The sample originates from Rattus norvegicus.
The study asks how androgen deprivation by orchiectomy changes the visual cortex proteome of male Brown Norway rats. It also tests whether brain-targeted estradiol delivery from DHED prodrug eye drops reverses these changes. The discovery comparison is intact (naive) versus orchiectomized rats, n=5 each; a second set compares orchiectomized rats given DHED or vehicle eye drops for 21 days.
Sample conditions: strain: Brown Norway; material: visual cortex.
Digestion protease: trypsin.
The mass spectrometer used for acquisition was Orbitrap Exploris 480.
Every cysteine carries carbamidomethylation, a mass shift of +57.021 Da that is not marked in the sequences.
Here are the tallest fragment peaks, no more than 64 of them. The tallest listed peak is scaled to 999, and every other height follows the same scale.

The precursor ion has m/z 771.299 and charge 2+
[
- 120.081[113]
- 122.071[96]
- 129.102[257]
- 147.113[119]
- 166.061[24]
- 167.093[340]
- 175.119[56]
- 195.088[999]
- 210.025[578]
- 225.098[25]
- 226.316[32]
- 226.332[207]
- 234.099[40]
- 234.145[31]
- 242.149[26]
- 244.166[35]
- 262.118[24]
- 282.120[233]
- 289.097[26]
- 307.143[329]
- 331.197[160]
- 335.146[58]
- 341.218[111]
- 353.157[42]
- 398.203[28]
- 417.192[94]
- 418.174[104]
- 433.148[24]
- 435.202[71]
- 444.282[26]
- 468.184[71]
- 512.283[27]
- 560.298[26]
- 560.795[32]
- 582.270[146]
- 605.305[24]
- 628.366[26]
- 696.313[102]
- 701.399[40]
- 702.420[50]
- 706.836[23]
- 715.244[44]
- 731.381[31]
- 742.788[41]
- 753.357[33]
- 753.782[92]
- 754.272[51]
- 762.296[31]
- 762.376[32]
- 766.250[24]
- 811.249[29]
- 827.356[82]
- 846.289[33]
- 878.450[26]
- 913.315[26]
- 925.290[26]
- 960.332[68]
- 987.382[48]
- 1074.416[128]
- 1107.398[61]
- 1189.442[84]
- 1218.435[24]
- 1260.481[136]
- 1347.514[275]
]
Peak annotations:
ion	m/z
y1 +K	147.11
y2 +C	307.14
y3 +Q	435.20
y4 +F	582.27
y5 +N	696.31
y6 +M	827.36
y7 +C	987.38
y8 +S	1074.42
y9 +D	1189.44
y10 +A	1260.48
y11 +S	1347.51
y12^2+ +H	742.79
b2 +GH	195.09
b3 +S	282.12
b4 +A	353.16
b5 +D	468.18
b7 +SC	715.24
b8 +M	846.29
b9 +N	960.33
b10 +F	1107.40
y1-H2O	129.10
y3-H2O	417.19
y3-NH3	418.17
b4-H2O	335.15
b11-NH3	1218.44
a2	167.09
parent-H2O^2+	762.30
internal-HS	225.10
internal-NF	262.12
internal-QC	289.10
imm(F)	120.08
Match: GHSADSCMNFQCK
Match probability: 99%
Also possible: none in contention
Modified residues: only the fixed ones
Chemical formula: C60H92N20O22S3
Theoretical neutral mass: 1540.5857 Da
Backbone bonds with an ion: 12 of 12
Species: Rattus norvegicus
Precursor neutral mass: 1540.583 Da